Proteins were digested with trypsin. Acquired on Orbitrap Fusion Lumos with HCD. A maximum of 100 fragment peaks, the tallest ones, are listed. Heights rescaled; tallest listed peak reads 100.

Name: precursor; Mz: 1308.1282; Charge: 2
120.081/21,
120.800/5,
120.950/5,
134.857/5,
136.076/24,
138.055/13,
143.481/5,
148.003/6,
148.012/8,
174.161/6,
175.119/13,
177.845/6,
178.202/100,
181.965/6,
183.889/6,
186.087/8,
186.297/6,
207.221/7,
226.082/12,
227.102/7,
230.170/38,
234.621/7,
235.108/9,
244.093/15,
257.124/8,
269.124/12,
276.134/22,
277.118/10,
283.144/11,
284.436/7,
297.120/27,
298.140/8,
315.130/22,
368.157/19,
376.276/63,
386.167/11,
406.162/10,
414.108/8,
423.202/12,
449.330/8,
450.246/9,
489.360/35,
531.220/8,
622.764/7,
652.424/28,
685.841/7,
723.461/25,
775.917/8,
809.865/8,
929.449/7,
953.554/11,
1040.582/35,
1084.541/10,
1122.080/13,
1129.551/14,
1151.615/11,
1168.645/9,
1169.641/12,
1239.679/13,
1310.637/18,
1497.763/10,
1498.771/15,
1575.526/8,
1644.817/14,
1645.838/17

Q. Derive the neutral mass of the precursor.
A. A neutral mass of 2614.242 Da follows from (m/z − 1.00728) × 2.

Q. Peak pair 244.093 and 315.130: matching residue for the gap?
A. For a gap of 71.037, the match is alanine (A), with residue mass 71.037.

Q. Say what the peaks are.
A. y1 +K(+229.16) 376.276 | y2 +L 489.360 | y3 +Y 652.424 | y4 +A 723.461 | y6 +TE 953.554 | y7 +S 1040.582 | y8 +Q 1168.645 | y9 +A 1239.679 | y11 +EE 1497.763 | b2 +EN 244.093 | b3 +A 315.130 | b4 +A 386.167 | y8-NH3 1151.615 | b2-H2O 226.082 | b3-H2O 297.120 | b4-H2O 368.157 | b5-H2O 531.220 | internal NA 186.087 | internal AY 235.108 | internal NAA 257.124 | internal FQ 276.134 | internal FE 277.118 | internal FEE 406.162 | internal FQF 423.202 | F immonium 120.081 | Y immonium 136.076 | whole tag 230.170 | y8 isotope 1169.641 | y11 isotope 1498.771

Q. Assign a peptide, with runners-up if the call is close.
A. ENAAYFQFFEEAQSTEAYLK(+229.16)
How sure: almost certain
Other contenders: none close